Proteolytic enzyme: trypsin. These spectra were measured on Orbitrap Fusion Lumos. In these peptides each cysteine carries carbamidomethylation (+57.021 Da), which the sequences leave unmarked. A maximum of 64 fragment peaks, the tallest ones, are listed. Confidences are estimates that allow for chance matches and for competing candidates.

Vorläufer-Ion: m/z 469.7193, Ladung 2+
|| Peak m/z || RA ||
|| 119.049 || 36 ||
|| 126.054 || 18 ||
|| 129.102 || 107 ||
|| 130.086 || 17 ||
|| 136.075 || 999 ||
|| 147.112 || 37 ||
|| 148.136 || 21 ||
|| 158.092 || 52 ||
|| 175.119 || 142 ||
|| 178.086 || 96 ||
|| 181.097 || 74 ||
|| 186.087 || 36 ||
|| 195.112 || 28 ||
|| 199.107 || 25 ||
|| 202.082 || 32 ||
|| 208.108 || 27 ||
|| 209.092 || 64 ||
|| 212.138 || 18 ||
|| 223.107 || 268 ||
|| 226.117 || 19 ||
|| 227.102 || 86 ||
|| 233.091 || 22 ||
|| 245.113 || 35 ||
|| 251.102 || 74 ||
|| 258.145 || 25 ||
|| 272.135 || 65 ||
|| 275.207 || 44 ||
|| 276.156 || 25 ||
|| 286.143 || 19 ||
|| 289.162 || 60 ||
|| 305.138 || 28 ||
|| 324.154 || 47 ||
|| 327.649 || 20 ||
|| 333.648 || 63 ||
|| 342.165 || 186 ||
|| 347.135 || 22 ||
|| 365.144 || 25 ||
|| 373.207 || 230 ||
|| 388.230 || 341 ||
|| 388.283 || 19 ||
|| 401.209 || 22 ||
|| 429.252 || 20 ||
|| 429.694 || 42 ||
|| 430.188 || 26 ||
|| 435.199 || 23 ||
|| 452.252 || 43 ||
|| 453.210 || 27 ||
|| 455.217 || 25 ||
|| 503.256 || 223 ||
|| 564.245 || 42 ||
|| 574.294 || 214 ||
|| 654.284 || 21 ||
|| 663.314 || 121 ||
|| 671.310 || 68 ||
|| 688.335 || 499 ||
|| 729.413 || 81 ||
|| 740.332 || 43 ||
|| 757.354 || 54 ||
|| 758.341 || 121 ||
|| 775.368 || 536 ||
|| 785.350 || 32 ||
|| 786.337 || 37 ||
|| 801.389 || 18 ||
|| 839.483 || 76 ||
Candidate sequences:
#1 YSNADVNR (99%)
Calculated monoisotopic mass: 937.4254 Da
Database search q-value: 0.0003
Measured neutral mass: 937.424 Da
Matched peaks:
175.119	y1
289.162	y2
388.230	y3
503.256	y4
574.294	y5
688.335	y6
775.368	y7
251.102	b2
365.144	b3
158.092	y1-NH3
272.135	y2-NH3
671.310	y6-NH3
757.354	y7-H2O
758.341	y7-NH3
233.091	b2-H2O
347.135	b3-H2O
223.107	a2
186.087	internal NA
202.082	internal SN
136.075	imm(Y)